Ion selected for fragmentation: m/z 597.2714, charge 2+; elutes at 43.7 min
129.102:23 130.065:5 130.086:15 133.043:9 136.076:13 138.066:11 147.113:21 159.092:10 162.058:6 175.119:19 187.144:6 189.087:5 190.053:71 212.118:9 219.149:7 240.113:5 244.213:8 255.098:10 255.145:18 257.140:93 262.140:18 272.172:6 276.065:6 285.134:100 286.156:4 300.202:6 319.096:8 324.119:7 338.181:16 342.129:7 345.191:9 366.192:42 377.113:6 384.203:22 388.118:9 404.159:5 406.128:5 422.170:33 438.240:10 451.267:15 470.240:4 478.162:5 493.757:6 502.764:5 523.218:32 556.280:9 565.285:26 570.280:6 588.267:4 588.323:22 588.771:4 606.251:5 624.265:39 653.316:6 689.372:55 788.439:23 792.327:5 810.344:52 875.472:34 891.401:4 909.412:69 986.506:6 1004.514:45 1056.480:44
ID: HFVWTTC(cam)DK - probable, 90%
Mods: carbamidomethylation on C7; Mass error: -4.4 ppm; Bond coverage: 8 of 8; Order not fixed by the main ion series: none
Explained peaks:
129.102 23 y1-H2O
130.065 5 ?
130.086 15 y1-NH3
133.043 9 immonium C(cam)
136.076 13 ?
138.066 11 ?
147.113 21 y1
159.092 10 immonium W
162.058 6 ?
175.119 19 ?
187.144 6 ?
189.087 5 ?
190.053 71 ?
212.118 9 ?
219.149 7 ?
240.113 5 ?
244.213 8 ?
255.098 10 ?
255.145 18 ?
257.140 93 a2
262.140 18 y2
272.172 6 ?
276.065 6 internal-C(cam)D
285.134 100 b2
286.156 4 internal-VW
300.202 6 ?
319.096 8 ?
324.119 7 ?
338.181 16 ?
342.129 7 ?
345.191 9 ?
366.192 42 b3-H2O
377.113 6 internal-TC(cam)D
384.203 22 b3
388.118 9 ?
404.159 5 y3-H2O
406.128 5 ?
422.170 33 y3
438.240 10 ?
451.267 15 ?
470.240 4 ?
478.162 5 internal-TTC(cam)D
493.757 6 ?
502.764 5 ?
523.218 32 y4
556.280 9 ?
565.285 26 ?
570.280 6 b4
588.267 4 precursor-H2O 2+
588.323 22 ?
588.771 4 precursor-H2O 2+ isotope
606.251 5 y5-H2O
624.265 39 y5
653.316 6 b5-H2O
689.372 55 ?
788.439 23 ?
792.327 5 y6-H2O
810.344 52 y6
875.472 34 ?
891.401 4 y7-H2O
909.412 69 y7
986.506 6 ?
1004.514 45 ?
1056.480 44 y8

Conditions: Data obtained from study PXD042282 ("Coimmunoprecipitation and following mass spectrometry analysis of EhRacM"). Sample organism: Entamoeba histolytica HM-1:IMSS. Protein cleavage by trypsin. Instrument used: Orbitrap Fusion Lumos.